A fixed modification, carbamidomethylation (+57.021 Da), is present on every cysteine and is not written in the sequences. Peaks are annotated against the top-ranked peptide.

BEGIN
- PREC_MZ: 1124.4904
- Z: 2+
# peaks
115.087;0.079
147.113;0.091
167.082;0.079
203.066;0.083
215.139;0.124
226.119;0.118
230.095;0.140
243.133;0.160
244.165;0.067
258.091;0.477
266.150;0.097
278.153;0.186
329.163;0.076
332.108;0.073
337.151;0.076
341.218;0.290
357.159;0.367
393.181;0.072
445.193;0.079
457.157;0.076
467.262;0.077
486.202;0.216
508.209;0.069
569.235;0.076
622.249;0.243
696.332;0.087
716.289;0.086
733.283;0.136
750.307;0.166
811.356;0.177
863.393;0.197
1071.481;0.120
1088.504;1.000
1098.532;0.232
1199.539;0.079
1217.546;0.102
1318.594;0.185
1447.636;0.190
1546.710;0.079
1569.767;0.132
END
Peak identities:
147.113 y1 +K
278.153 y2 +M
393.181 y3 +D
508.209 y4 +D
622.249 y5 +N
750.307 y6 +Q
863.393 y7 +L
1088.504 y9 +PQ
1217.546 y10 +E
1318.594 y11 +T
1447.636 y12 +E
1546.710 y13 +V
243.133 b2 +LE
445.193 b4 +DS
733.283 y6-NH3
1071.481 y9-NH3
1199.539 y10-H2O
215.139 a2
203.066 DS internal
226.119 PQ internal
230.095 PC-CO internal
258.091 PC internal
332.108 EDS internal
357.159 PCV internal
467.262 PQLQ internal
486.202 PCVE internal
696.332 PQLQND internal
716.289 PCVETE internal
Putative peptide: LEDSPCVETEPQLQNDDMK
Confidence in the match: 0.99
Other contenders: nothing close
Modifications: only the fixed ones
Elemental formula: C91H146N24O38S2
Calculated mass: 2246.9671 Da
Error: -0.4 ppm
Matched intensity: 77%
Precursor neutral mass: 2246.966 Da

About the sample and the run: Organisms in this study: Spodoptera frugiperda and Trichoplusia ni. Conditions of this sample: strain: Sf21; material: cells; extract: tryptic peptides, high pH reversed-phase prefractionated; method: MaxQuant Andromeda peak list, HCD FTMS. Digestion of the proteins employed trypsin. Fragment m/z values are singly charged equivalents where a charge could be assigned, and as recorded otherwise.